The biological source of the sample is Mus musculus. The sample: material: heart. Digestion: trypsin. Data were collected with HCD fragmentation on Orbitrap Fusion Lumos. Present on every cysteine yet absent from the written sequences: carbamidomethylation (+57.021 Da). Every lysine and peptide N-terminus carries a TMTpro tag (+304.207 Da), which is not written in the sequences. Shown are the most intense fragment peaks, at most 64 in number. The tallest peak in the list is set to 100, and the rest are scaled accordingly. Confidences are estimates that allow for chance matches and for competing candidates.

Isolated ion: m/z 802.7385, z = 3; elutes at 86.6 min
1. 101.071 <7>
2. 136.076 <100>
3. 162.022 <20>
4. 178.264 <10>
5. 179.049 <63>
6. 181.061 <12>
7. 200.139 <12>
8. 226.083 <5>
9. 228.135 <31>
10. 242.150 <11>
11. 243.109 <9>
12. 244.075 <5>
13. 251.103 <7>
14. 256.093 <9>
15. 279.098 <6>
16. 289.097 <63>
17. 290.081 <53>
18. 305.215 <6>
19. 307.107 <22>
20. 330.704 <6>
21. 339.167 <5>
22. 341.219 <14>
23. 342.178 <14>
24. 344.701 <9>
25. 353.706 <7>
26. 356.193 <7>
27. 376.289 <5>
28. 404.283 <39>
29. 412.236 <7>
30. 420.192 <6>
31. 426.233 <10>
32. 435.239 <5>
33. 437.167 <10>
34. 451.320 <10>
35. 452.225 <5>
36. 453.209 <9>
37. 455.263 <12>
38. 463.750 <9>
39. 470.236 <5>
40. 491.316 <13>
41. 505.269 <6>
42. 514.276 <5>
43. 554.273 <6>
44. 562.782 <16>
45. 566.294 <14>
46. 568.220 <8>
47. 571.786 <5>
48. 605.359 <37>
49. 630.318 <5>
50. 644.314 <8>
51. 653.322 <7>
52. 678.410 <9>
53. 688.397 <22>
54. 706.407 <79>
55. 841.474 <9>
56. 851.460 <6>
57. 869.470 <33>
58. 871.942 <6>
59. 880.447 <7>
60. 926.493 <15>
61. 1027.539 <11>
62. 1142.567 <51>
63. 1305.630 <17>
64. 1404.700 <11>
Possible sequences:
1. VSNTYGTDYVQNLNLLQC (99%)
Calculated mass: 2405.1858 Da | Intensity explained: 78% | Cleavages seen: 13 of 17 | Order not shown by the fragments: Q11-L15
Identified fragments:
179.05  y1
307.11  y2
420.19  y3
404.28  b1
491.32  b2
605.36  b3
706.41  b4
869.47  b5
926.49  b6
1027.54  b7
1142.57  b8
1305.63  b9
1404.70  b10
289.10  y2-H2O
290.08  y2-NH3
688.40  b4-H2O
851.46  b5-H2O
376.29  a1
678.41  a4
841.47  a5
200.14  int. VQ-CO
228.14  int. VQ
242.15  int. LQ
243.11  int. QN
251.10  int. DY-CO
279.10  int. DY
341.22  int. LNL
342.18  int. VQN
356.19  int. QNL
437.17  int. YGTD
455.26  int. VQNL
470.24  int. QNLN
101.07  imm(Q)
136.08  imm(Y)
305.22  whole tag